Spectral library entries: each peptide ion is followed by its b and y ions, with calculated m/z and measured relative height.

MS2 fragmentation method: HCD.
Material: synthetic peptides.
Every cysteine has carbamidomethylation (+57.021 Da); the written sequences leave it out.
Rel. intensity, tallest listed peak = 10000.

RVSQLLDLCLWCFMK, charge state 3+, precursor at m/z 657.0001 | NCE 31
(147.113, 2400) <y1>
(278.153, 1000) <y2>
(292.679, 500) <b5 2+>
(349.221, 500) <b6 2+>
(386.169, 300) <y5 2+>
(406.735, 1000) <b7 2+>
(425.222, 1400) <y3>
(471.267, 3501) <b4>
(522.727, 500) <y7 2+>
(584.352, 6401) <b5>
(585.252, 3201) <y4>
(697.436, 2700) <b6>
(771.332, 7002) <y5>
(812.462, 10000) <b7>
(884.416, 4600) <y6>
(925.547, 2700) <b8>
(1044.446, 4700) <y7>
(1085.577, 1700) <b9>
(1157.530, 1100) <y8>
(1198.661, 1100) <b10>
(1272.557, 1899) <y9>

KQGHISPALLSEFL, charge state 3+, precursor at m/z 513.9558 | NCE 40
(132.102, 7202) <y1>
(257.161, 100) <b2>
(279.170, 5801) <y2>
(282.666, 100) <b5 2+>
(326.182, 1300) <b6 2+>
(374.709, 1801) <b7 2+>
(410.227, 10000) <b8 2+>
(451.241, 1400) <b4>
(466.769, 7998) <b9 2+>
(523.311, 2000) <b10 2+>
(564.325, 2700) <b5>
(566.827, 700) <b11 2+>
(651.357, 3101) <b6>
(748.410, 200) <b7>
(792.450, 200) <y7>
(819.447, 5601) <b8>
(932.531, 4900) <b9>
(1045.615, 700) <b10>
(1261.690, 200) <b12>

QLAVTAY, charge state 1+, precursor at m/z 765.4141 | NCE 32
(182.081, 1500) <y1>
(242.150, 6401) <b2>
(253.118, 900) <y2>
(313.187, 10000) <b3>
(354.166, 900) <y3>
(412.255, 1300) <b4>
(513.303, 600) <b5>
(584.340, 600) <b6>

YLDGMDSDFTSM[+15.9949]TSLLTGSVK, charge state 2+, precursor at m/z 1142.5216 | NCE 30
(147.113, 1200) <y1>
(246.181, 1000) <y2>
(277.155, 4099) <b2>
(333.213, 700) <y3>
(390.235, 5601) <y4>
(392.182, 3501) <b3>
(449.203, 2600) <b4>
(491.282, 10000) <y5>
(580.244, 800) <b5>
(604.366, 7700) <y6>
(695.271, 2400) <b6>
(717.451, 3000) <y7>
(804.483, 4399) <y8>
(897.329, 2300) <b8>
(905.530, 5000) <y9>
(1044.398, 800) <b9>
(1052.566, 2600) <y10>
(1139.598, 8701) <y11>
(1240.645, 7900) <y12>
(1387.714, 3501) <y13>
(1589.773, 1300) <y15>
(1704.800, 2500) <y16>

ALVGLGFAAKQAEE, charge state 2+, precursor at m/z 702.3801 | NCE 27
(148.060, 1801) <y1>
(185.128, 6099) <b2>
(277.103, 1000) <y2>
(284.197, 1899) <b3>
(341.218, 5200) <b4>
(348.140, 400) <y3>
(454.302, 2100) <b5>
(476.199, 800) <y4>
(511.324, 700) <b6>
(528.814, 1200) <b11 2+>
(564.332, 1100) <b12 2+>
(604.294, 2400) <y5>
(610.320, 1801) <y12 2+>
(628.854, 600) <b13 2+>
(675.331, 2600) <y6>
(729.429, 1000) <b8>
(746.368, 3899) <y7>
(800.466, 800) <b9>
(893.436, 3000) <y8>
(928.561, 700) <b10>
(950.458, 10000) <y9>
(1056.620, 1200) <b11>
(1063.542, 1600) <y10>
(1120.563, 5601) <y11>
(1127.657, 2300) <b12>
(1219.632, 1200) <y12>

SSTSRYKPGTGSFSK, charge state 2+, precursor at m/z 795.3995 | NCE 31
(147.113, 900) <y1>
(175.071, 400) <b2>
(234.145, 2600) <y2>
(381.213, 1400) <y3>
(468.245, 900) <y4>
(519.252, 1400) <b5>
(525.267, 1600) <y5>
(605.297, 800) <b12 2+>
(626.314, 900) <y6>
(678.831, 1600) <b13 2+>
(682.315, 1100) <b6>
(683.336, 1300) <y7>
(708.367, 1300) <y13 2+>
(722.347, 2700) <b14 2+>
(780.389, 8901) <y8>
(810.410, 10000) <b7>
(907.463, 400) <b8>
(964.485, 500) <b9>
(1071.547, 1000) <y10>
(1122.554, 700) <b11>
(1209.586, 1000) <b12>
(1356.654, 800) <b13>
(1443.686, 500) <b14>

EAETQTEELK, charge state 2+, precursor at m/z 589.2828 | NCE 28
(147.113, 7300) <y1>
(201.087, 2800) <b2>
(260.197, 6201) <y2>
(389.239, 1801) <y3>
(424.722, 1700) <y7 2+>
(518.282, 3301) <y4>
(619.330, 10000) <y5>
(747.388, 4700) <y6>
(848.436, 7500) <y7>
(977.479, 3899) <y8>
(1048.516, 600) <y9>

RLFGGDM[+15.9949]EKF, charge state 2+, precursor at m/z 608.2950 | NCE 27
(294.181, 3750) <y2>
(417.261, 1250) <b3>
(525.755, 2500) <b9 2+>
(570.259, 1250) <y4>
(646.331, 6250) <b6>
(793.366, 3750) <b7>
(922.409, 10000) <b8>

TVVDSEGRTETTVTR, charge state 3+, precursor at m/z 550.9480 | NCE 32
(175.119, 400) <y1>
(201.123, 1700) <b2>
(510.775, 700) <y9 2+>
(575.297, 200) <y10 2+>
(577.330, 200) <y5>
(618.813, 3000) <y11 2+>
(676.326, 3101) <y12 2+>
(725.860, 10000) <y13 2+>
(775.394, 300) <y14 2+>
(807.421, 200) <y7>

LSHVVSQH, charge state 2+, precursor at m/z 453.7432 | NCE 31
(156.077, 10000) <y1>
(219.129, 900) <b4 2+>
(338.182, 4700) <b3>
(353.685, 6401) <y6 2+>
(371.167, 2700) <y3>
(397.201, 3701) <y7 2+>
(437.251, 1100) <b4>
(470.236, 3799) <y4>
(536.319, 1000) <b5>
(569.304, 3999) <y5>

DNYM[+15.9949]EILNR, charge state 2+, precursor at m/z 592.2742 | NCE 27
(175.119, 1801) <y1>
(230.077, 7900) <b2>
(289.162, 4399) <y2>
(393.140, 2200) <b3>
(396.208, 900) <y6 2+>
(402.246, 7402) <y3>
(477.739, 8301) <y7 2+>
(515.330, 4500) <y4>
(534.761, 500) <y8 2+>
(644.373, 10000) <y5>
(669.218, 1200) <b5>
(782.303, 700) <b6>
(791.408, 8999) <y6>
(895.387, 300) <b7>
(954.471, 4299) <y7>

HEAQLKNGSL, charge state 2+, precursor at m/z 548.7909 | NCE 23
(110.071, 3101) <H immonium>
(132.102, 300) <y1>
(219.134, 500) <y2>
(267.109, 9102) <b2>
(276.155, 400) <y3>
(338.146, 1200) <b3>
(390.198, 1000) <y4>
(411.217, 1000) <b7 2+>
(439.728, 1300) <b8 2+>
(466.204, 1801) <b4>
(483.244, 4199) <b9 2+>
(518.293, 1801) <y5>
(579.289, 3201) <b5>
(631.377, 1899) <y6>
(707.383, 2600) <b6>
(759.436, 1400) <y7>
(830.473, 10000) <y8>
(959.516, 5098) <y9>

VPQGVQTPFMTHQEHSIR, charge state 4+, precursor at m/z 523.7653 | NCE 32
(175.119, 700) <y1>
(197.128, 400) <b2>
(256.651, 200) <y4 2+>
(288.203, 200) <y2>
(325.187, 200) <b3>
(375.235, 700) <y3>
(380.186, 200) <y9 3+>
(382.208, 2000) <b4>
(385.201, 200) <y6 2+>
(453.731, 1899) <y7 2+>
(461.559, 3999) <y11 3+>
(481.277, 2400) <b5>
(495.242, 800) <y12 3+>
(504.254, 2400) <y8 2+>
(512.294, 1100) <y4>
(569.775, 4199) <y9 2+>
(609.336, 2600) <b6>
(641.337, 1100) <y5>
(643.309, 4800) <y10 2+>
(664.995, 200) <y17 3+>
(691.835, 10000) <y11 2+>
(710.383, 1000) <b7>
(742.359, 1100) <y12 2+>
(769.395, 1801) <y6>
(806.388, 100) <y13 2+>
(884.433, 200) <y15 2+>
(906.454, 1100) <y7>
(954.504, 200) <b9>
(1007.502, 900) <y8>
(1138.542, 400) <y9>
(1285.611, 100) <y10>

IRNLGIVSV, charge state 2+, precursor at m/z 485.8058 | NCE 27
(118.086, 1600) <y1>
(205.118, 10000) <y2>
(270.192, 100) <b2>
(277.674, 200) <b5 2+>
(304.187, 1000) <y3>
(334.216, 500) <b6 2+>
(383.750, 500) <b7 2+>
(427.266, 1200) <b8 2+>
(497.319, 300) <b4>
(554.341, 1500) <b5>
(667.425, 7798) <b6>
(766.493, 9502) <b7>
(853.525, 1500) <b8>